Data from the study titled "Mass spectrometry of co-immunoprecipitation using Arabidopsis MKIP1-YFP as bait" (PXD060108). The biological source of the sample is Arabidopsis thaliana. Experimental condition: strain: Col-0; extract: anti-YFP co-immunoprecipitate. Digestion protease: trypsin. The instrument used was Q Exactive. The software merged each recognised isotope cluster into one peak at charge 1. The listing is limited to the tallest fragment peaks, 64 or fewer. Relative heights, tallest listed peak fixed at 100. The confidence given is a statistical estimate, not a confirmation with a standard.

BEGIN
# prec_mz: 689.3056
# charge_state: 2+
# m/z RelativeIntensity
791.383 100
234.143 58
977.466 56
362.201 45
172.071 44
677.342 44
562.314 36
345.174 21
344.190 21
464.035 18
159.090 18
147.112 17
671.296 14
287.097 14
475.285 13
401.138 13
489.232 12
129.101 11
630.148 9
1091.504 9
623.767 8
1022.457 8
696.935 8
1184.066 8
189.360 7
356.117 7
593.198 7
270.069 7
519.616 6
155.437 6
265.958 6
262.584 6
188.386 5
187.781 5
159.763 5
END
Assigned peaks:
m/z 147.112: y1
m/z 234.143: y2
m/z 362.201: y3
m/z 475.285: y4
m/z 562.314: y5
m/z 677.342: y6
m/z 791.383: y7
m/z 977.466: y8
m/z 489.232: y8++
m/z 1091.504: y9
m/z 172.071: b2
m/z 287.097: b3
m/z 401.138: b4
m/z 129.101: y1-H2O
m/z 344.190: y3-H2O
m/z 345.174: y3-NH3
m/z 623.767: y11-NH3++
m/z 270.069: b3-NH3
m/z 159.090: W immonium
Call: NGDNWNDSIQSK (99%)
Chemical formula: C56H84N18O23 | Precursor mass error: +0.7 ppm | Share of listed intensity explained: 81% | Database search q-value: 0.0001 | Neutral mass: 1376.597 Da | Residues the ladder does not order: N1-G2